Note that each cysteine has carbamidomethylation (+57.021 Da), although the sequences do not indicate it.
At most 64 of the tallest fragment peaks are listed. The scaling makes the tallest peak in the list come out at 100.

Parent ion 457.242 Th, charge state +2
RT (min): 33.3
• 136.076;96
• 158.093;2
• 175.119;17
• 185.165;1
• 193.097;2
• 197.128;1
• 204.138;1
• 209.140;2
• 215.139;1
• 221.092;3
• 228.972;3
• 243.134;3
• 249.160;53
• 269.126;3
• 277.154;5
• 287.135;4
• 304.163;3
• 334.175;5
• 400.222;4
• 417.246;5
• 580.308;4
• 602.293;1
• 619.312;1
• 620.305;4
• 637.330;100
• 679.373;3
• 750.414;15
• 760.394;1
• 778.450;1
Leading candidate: YIGYLER
Match confidence: 0.99
Calculated monoisotopic mass: 912.4705 Da; Backbone bonds with an ion: 6 of 6; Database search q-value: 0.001; Order taken from the database: none
Matched peaks: 175.119 (y1), 304.163 (y2), 417.246 (y3), 580.308 (y4), 637.330 (y5), 750.414 (y6), 277.154 (b2), 334.175 (b3), 158.093 (y1-NH3), 287.135 (y2-NH3), 400.222 (y3-NH3), 620.305 (y5-NH3), 249.160 (a2), 193.097 (internal-GY-CO), 215.139 (internal-LE-CO), 221.092 (internal-GY), 243.134 (internal-LE), 136.076 (imm Y)

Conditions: The sample: organism: Metallosphaera javensis; material: whole cells; treatment: none (host monoculture). Protease: trypsin. Spectra were recorded on Orbitrap Exploris 480 using HCD fragmentation.